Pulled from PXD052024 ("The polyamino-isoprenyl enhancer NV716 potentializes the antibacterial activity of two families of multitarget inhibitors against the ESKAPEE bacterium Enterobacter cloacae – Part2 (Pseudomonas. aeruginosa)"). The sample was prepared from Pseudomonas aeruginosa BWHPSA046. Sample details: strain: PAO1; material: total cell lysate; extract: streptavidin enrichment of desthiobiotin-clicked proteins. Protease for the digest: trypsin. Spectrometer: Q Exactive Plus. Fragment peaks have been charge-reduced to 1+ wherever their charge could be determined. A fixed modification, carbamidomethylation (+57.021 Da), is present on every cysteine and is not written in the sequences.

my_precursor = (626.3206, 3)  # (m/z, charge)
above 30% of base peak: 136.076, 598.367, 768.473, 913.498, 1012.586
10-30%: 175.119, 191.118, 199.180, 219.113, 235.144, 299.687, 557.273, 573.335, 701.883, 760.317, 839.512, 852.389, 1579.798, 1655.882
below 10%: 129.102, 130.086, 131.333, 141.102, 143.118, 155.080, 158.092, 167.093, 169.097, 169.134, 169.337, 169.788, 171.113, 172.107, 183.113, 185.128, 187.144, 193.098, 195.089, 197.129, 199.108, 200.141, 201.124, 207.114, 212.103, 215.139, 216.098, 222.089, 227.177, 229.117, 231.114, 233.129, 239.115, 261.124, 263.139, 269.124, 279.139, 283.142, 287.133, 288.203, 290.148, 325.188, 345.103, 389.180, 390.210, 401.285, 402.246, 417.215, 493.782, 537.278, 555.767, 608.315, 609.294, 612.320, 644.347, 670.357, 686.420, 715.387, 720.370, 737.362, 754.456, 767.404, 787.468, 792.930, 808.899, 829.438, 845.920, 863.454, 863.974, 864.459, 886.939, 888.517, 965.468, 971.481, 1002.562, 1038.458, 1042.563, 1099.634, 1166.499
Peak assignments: 175.12 is y1, 402.25 is y3, 598.37 is y5, 299.69 is y5^2, 768.47 is y7, 839.51 is y8, 1099.63 is y10, 263.14 is b2, 1166.50 is b11, 158.09 is y1-17, 760.32 is b7-18, 235.14 is a2, 325.19 is PVQ internal, 389.18 is PYAG internal, 136.08 is imm Y
Peptide matches:
- VYTDDPSPYAGLPVQVR (confidence 0.99)
Molecular formula: C85H129N21O27; Calculated monoisotopic mass: 1875.9367 Da; Explained intensity: 33%; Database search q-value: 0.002